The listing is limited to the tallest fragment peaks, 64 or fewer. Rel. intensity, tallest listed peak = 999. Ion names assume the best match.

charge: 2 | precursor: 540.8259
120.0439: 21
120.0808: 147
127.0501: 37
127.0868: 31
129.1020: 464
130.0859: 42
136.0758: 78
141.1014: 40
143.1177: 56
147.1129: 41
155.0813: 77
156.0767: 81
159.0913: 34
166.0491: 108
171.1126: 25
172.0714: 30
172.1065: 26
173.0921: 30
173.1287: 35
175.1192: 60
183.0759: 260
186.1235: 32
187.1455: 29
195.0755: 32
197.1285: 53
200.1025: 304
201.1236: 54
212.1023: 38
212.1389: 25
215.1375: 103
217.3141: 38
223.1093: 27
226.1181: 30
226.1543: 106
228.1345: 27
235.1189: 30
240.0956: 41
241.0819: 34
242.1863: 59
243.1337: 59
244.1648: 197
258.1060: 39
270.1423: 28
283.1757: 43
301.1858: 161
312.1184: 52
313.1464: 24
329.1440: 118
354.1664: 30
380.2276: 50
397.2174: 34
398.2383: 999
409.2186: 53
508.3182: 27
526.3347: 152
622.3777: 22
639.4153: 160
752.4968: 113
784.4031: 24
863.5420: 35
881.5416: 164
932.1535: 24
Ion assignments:
  147.1129 y1
  244.1648 y2
  301.1858 y3
  398.2383 y4
  526.3347 y5
  639.4153 y6
  752.4968 y7
  881.5416 y8
  200.1025 b2
  329.1440 b3
  129.1020 y1-H2O
  130.0859 y1-NH3
  226.1543 y2-H2O
  283.1757 y3-H2O
  380.2276 y4-H2O
  183.0759 b2-NH3
  312.1184 b3-NH3
  172.1065 a2
  127.0868 int PG-CO
  155.0813 int PG
  215.1375 int EI-CO
  240.0956 int QE-H2O
  242.1863 int IK
  243.1337 int EI
  258.1060 int QE
Ranked matches:
1. AQEIIKPGPK [tentative, 50%]
2. AQEILKPGPK [tentative, 50%]
Mass alone cannot separate the I and L versions.

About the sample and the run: The sample: material: conidial surface peptides (trypsin shaving); medium: potato dextrose agar. Digestion of the proteins employed trypsin. Spectra were acquired on Q Exactive HF.